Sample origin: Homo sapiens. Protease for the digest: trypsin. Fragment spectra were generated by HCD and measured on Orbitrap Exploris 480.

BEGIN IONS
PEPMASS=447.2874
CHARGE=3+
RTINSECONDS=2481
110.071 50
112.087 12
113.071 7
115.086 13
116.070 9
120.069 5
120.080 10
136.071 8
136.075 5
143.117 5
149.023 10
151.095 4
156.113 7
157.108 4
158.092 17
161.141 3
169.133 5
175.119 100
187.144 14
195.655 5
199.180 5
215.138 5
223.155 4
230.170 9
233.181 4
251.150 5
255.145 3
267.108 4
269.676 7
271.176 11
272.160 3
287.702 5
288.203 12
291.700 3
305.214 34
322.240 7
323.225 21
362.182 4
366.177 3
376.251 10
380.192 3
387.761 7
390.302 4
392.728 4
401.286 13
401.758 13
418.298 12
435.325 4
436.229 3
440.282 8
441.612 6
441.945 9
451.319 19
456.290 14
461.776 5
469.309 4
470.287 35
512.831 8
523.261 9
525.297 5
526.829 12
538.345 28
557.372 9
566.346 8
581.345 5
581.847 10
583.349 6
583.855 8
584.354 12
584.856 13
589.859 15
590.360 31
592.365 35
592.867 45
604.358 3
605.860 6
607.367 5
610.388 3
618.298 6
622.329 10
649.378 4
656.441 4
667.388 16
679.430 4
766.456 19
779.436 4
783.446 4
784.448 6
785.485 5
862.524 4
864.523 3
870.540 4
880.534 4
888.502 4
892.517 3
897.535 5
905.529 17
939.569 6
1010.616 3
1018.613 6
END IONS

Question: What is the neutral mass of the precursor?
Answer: The neutral mass is 1338.840 Da, from (m/z − 1.00728) × 3.

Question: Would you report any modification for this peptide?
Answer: Yes, this peptide carries a TMTpro tag on the N-terminus.

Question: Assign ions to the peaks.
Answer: 175.119 y_1, 288.203 y_2, 401.286 y_3, 538.345 y_4, 269.676 y_4^2, 667.388 y_5, 766.456 y_6, 418.298 b_1, 287.702 b_2^2, 401.758 b_4^2, 939.569 b_5, 470.287 b_5^2, 526.829 b_6^2, 157.108 y_1-H2O, 158.092 y_1-NH3, 271.176 y_2-NH3, 649.378 y_5-H2O, 905.529 y_7-NH3, 557.372 b_2-NH3, 656.441 b_3-NH3, 785.485 b_4-NH3, 390.302 a_1, 441.612 p-NH3^3, 362.182 internal EHI-H2O, 366.177 internal VEH, 380.192 internal EHI, 110.071 Imm-H, 112.087 Imm-R-NH3, 305.214 tag ion, 441.945 p-NH3^3 M+1

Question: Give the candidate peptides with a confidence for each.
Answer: (+304.21)-IRVEHIIR
Certainty: 99%